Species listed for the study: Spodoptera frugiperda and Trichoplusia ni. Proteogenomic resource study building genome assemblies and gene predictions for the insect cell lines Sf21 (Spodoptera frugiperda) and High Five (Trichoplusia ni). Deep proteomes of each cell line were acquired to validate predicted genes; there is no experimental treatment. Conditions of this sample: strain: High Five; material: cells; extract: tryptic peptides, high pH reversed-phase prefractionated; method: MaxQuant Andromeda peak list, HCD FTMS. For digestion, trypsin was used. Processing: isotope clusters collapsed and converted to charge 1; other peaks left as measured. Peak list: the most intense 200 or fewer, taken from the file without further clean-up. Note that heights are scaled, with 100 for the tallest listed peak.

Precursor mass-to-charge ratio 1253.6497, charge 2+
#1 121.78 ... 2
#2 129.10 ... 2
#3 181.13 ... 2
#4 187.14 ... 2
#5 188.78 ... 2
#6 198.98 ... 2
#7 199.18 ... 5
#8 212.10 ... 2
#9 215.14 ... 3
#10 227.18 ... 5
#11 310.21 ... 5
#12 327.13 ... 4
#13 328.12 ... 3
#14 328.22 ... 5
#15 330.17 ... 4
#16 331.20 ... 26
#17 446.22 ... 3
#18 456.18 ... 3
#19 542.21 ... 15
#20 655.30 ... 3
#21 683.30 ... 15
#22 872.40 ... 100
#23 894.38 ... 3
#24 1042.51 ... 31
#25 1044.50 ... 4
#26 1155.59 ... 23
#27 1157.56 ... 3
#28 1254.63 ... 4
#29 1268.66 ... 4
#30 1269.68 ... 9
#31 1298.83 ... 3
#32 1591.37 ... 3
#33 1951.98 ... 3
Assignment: ILTLDPNDENIILGIPDDVDPSK
Confidence in the match: 90%
Elemental formula: C110H180N26O40
Theoretical neutral mass: 2505.2850 Da
Share of listed intensity explained: 84%
Cleavages seen: 8 of 22
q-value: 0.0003
Measured neutral mass: 2505.285 Da
Residues the ladder does not order: L4-I11, G14-I15, P16-V19, P21-K23
Annotation:
* 331.20 = y3 +PSK
* 446.22 = y4 +D
* 872.40 = y8
* 1042.51 = y10 +GI
* 1155.59 = y11 +L
* 1268.66 = y12 +I
* 227.18 = b2 +IL
* 328.22 = b3 +T
* 129.10 = y1-H2O
* 310.21 = b3-H2O
* 199.18 = a2
* 187.14 = internal LT-CO
* 212.10 = internal PN
* 215.14 = internal LT
* 327.13 = internal DPN
* 328.12 = internal PDD
* 330.17 = internal TLD
* 542.21 = internal PDDVD
* 683.30 = internal PNDENI